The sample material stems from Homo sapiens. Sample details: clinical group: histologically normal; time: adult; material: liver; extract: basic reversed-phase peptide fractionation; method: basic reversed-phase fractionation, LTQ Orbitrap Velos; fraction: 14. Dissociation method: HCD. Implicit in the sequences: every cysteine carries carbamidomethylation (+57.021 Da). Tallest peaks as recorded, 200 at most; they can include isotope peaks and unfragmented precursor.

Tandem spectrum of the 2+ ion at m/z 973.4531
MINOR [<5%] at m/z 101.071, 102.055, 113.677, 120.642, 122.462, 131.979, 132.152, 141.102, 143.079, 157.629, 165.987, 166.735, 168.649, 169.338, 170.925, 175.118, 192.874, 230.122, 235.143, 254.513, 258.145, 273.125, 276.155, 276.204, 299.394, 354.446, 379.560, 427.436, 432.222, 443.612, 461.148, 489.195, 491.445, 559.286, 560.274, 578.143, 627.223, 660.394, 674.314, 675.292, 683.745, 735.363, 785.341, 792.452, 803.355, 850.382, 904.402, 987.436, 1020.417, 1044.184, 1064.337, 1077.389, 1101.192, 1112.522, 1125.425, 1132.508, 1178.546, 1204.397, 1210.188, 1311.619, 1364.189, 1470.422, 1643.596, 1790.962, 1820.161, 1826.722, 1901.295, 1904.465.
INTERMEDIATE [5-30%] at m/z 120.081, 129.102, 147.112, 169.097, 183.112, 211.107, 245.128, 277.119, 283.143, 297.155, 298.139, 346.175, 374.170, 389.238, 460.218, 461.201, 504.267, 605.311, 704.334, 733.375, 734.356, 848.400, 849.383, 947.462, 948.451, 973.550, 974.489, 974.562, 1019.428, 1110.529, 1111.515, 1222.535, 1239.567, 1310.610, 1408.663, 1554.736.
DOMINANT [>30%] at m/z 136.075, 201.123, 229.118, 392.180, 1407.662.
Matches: {"EVYFPAQYVDQ[Deamidated]TDLEK": "90%", "EVYFPAQ[Deamidated]YVDQTDLEK": "10%"}
The site of the modification is ambiguous.
Modifications: deamidation on Q11 | Molecular formula: C89H128N18O31 | Intensity explained: 68% | Backbone bonds with an ion: 14 of 15 | Source protein: Hydroxymethylglutaryl-CoA synthase, mitochondrial (HMGCS2, P54868) | Protein positions: 60-75 | Species: Homo sapiens | Precursor neutral mass: 1944.892 Da | Residues the ladder does not order: E1-V2
Labelled peaks (first sequence): 147.112 y1, 276.155 y2, 389.238 y3, 504.267 y4, 605.311 y5, 734.356 y6, 849.383 y7, 948.451 y8, 1111.515 y9, 1239.567 y10, 1310.610 y11, 1407.662 y12, 704.334 y12++, 1554.736 y13, 229.118 b2, 392.180 b3, 129.102 y1-H2O, 258.145 y2-H2O, 1222.535 y10-NH3, 211.107 b2-H2O, 374.170 b3-H2O, 102.055 a1, 201.123 a2, 141.102 internal PA-CO, 169.097 internal PA, 245.128 internal FP, 297.155 internal PAQ, 460.218 internal PAQY, 461.148 internal DQ[Deamidated]TD, 559.286 internal PAQYV, 674.314 internal PAQYVD, 101.071 immonium Q, 120.081 immonium F, 136.075 immonium Y, 230.122 b2 isotope, 735.363 y6 isotope, 850.382 y7 isotope, 1112.522 y9 isotope, 1311.619 y11 isotope, 1408.663 y12 isotope